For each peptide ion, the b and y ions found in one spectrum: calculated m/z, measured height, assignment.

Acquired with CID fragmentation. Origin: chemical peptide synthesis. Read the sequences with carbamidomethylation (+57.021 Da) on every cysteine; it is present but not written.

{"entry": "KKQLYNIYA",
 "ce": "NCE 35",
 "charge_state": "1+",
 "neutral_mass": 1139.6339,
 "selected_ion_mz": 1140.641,
 "peaks": [[385.256, 1, "b3"], [480.245, 2, "y4"], [498.340, 4, "b4"], [643.309, 4, "y5"], [661.403, 18, "b5"], [775.446, 12, "b6"], [884.451, 2, "y7"], [888.530, 100, "b7"], [1012.546, 14, "y8"], [1051.594, 75, "b8"]]}

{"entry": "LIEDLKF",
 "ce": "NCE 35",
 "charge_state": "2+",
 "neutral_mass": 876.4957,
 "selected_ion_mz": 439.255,
 "peaks": [[166.086, 12, "y1"], [227.175, 30, "b2"], [294.181, 2, "y2"], [356.218, 8, "b3"], [407.265, 10, "y3"], [471.245, 7, "b4"], [522.292, 8, "y4"], [584.329, 8, "b5"], [651.335, 100, "y5"], [712.424, 14, "b6"], [764.419, 4, "y6"]]}

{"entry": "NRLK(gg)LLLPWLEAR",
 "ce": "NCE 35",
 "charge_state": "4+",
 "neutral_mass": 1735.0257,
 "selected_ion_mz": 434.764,
 "peaks": [[175.119, 4, "y1"], [188.103, 2, "y3++"], [244.645, 19, "y4++"], [246.156, 18, "y2"], [247.157, 2, "b5+++"], [271.151, 4, "b2"], [284.852, 3, "b6+++"], [313.690, 16, "b4++"], [322.547, 4, "b7+++"], [354.898, 4, "b8+++"], [370.232, 11, "b5++"], [375.199, 100, "y3"], [384.235, 4, "b3"], [386.211, 32, "y6++"], [416.924, 89, "b9+++"], [426.774, 25, "b6++"], [442.753, 5, "y7++"], [454.619, 29, "b10+++"], [483.316, 51, "b7++"], [488.283, 58, "y4"], [489.301, 16, "y11+++"], [497.633, 8, "b11+++"], [499.295, 2, "y8++"], [521.312, 1, "b12+++"], [531.843, 17, "b8++"], [541.335, 4, "y12+++"], [555.837, 7, "y9++"], [624.882, 87, "b9++"], [674.362, 5, "y5"], [676.906, 2, "y10++"], [681.424, 13, "b10++"], [739.457, 1, "b5"], [745.946, 1, "b11++"], [771.415, 5, "y6"], [965.625, 3, "b7"]]}

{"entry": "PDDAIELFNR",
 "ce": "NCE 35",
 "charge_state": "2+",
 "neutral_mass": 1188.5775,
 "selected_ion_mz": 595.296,
 "peaks": [[213.087, 7, "b2"], [289.162, 8, "y2"], [328.114, 25, "b3"], [399.151, 29, "b4"], [436.230, 31, "y3"], [512.235, 32, "b5"], [549.314, 30, "y4"], [641.278, 15, "b6"], [678.357, 100, "y5"], [754.362, 12, "b7"], [791.441, 38, "y6"], [862.478, 13, "y7"], [901.430, 6, "b8"], [977.505, 26, "y8"], [1015.473, 2, "b9"], [1092.532, 9, "y9"]]}

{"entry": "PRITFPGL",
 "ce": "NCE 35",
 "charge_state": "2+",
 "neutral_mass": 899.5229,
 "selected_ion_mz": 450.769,
 "peaks": [[132.102, 2, "y1"], [254.161, 2, "b2"], [286.176, 92, "y3"], [356.711, 25, "b6++"], [367.245, 3, "b3"], [385.221, 25, "b7++"], [433.245, 28, "y4"], [468.293, 17, "b4"], [615.361, 100, "b5"], [647.376, 1, "y6"], [769.436, 11, "b7"]]}

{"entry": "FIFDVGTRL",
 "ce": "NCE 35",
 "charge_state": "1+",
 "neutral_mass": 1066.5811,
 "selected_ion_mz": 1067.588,
 "peaks": [[446.272, 3, "y4"], [523.255, 6, "b4"], [545.341, 100, "y5"], [622.324, 4, "b5"], [660.367, 5, "y6"], [679.345, 2, "b6"], [807.436, 2, "y7"], [920.520, 2, "y8"], [936.494, 24, "b8"]]}

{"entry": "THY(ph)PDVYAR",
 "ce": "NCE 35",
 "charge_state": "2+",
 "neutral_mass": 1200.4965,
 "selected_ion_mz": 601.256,
 "peaks": [[175.119, 2, "y1"], [239.114, 31, "b2"], [246.156, 2, "y2"], [312.161, 2, "y5++"], [409.219, 11, "y3"], [482.144, 60, "b3"], [508.288, 38, "y4"], [514.200, 7, "b8++"], [550.732, 32, "y8++"], [579.196, 15, "b4"], [623.315, 4, "y5"], [694.223, 22, "b5"], [720.367, 100, "y6"], [793.292, 10, "b6"], [956.355, 3, "b7"], [963.397, 78, "y7"], [1027.392, 6, "b8"]]}

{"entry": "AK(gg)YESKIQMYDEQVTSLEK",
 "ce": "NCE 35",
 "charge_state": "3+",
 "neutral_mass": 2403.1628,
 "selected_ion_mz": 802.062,
 "peaks": [[238.639, 2, "y4++"], [276.155, 6, "y2"], [303.648, 1, "b4++"], [314.182, 30, "b2"], [338.697, 2, "y6++"], [347.164, 2, "b5++"], [389.239, 10, "y3"], [402.727, 5, "y7++"], [411.211, 6, "b6++"], [467.248, 6, "y8++"], [467.753, 12, "b7++"], [476.271, 52, "y4"], [477.246, 36, "b3"], [524.761, 6, "y9++"], [531.783, 48, "b8++"], [577.319, 75, "y5"], [597.303, 64, "b9++"], [606.288, 28, "b4"], [671.813, 24, "y11++"], [676.388, 56, "y6"], [678.834, 50, "b10++"], [693.320, 14, "b5"], [736.348, 33, "b11++"], [792.385, 14, "y13++"], [804.446, 2, "y7"], [821.415, 13, "b6"], [856.432, 19, "y14++"], [864.898, 55, "b13++"], [899.948, 44, "y15++"], [914.433, 79, "b14++"], [933.489, 49, "y8"], [934.499, 43, "b7"], [964.957, 95, "b15++"], [1008.473, 12, "b16++"], [1046.001, 4, "y17++"], [1048.516, 100, "y9"], [1062.558, 20, "b8"], [1065.015, 19, "b17++"], [1129.536, 48, "b18++"], [1193.598, 15, "b9"], [1211.579, 53, "y10"], [1342.620, 36, "y11"], [1356.662, 3, "b10"], [1470.678, 4, "y12"], [1471.689, 6, "b11"], [1583.762, 1, "y13"], [1600.731, 1, "b12"]]}